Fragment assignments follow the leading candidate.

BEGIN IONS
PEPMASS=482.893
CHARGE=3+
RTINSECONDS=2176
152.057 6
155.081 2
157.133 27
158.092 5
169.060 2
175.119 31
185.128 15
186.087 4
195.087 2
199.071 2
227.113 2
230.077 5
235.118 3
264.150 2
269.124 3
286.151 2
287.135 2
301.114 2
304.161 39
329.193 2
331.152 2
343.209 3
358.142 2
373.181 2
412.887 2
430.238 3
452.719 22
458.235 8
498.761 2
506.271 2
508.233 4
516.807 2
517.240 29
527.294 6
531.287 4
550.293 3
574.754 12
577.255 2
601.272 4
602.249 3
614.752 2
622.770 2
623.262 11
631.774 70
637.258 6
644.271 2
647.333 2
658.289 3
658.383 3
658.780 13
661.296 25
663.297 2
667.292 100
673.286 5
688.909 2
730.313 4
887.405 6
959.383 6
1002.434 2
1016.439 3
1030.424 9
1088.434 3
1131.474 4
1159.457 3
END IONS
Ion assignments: y11++ at 667.29; y10++ at 631.77; y2 at 304.16; y1 at 175.12; y8++ at 517.24; a2 at 157.13; y5 at 661.30; y7++ at 452.72; b2 at 185.13; y11-NH3++ at 658.78; y9++ at 574.75; y10-NH3++ at 623.26; y7-NH3 at 887.41; ND internal at 230.08; y1-NH3 at 158.09; y9-NH3 at 1131.47; y8-H2O++ at 508.23; AN internal at 186.09; y11-H2O++ at 658.29; y8-NH3 at 1016.44; AND internal at 301.11; y5++ at 331.15; y2-NH3 at 287.14; y2-H2O at 286.15; y10-H2O++ at 622.77; PME internal at 358.14; y5-NH3 at 644.27; ESR internal at 373.18
Best hit: IANDESRPMEER
Conf.: firm
Other contenders: nothing close
Mods: none | Calculated mass: 1445.6569 Da | Explained intensity: 79% | Cleavages seen: 8 of 11 | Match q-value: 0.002 | Neutral mass: 1445.657 Da | Order not shown by the fragments: S6-R7, P8-E10

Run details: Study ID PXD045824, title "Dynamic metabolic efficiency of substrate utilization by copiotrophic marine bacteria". The study covers Alteromonas macleodii and Ruegeria pomeroyi DSS-3. Recorded for this sample: strain: DSS-3; material: cells; medium: glucose + acetate. Digestion enzyme: trypsin. Instrument: Orbitrap Fusion.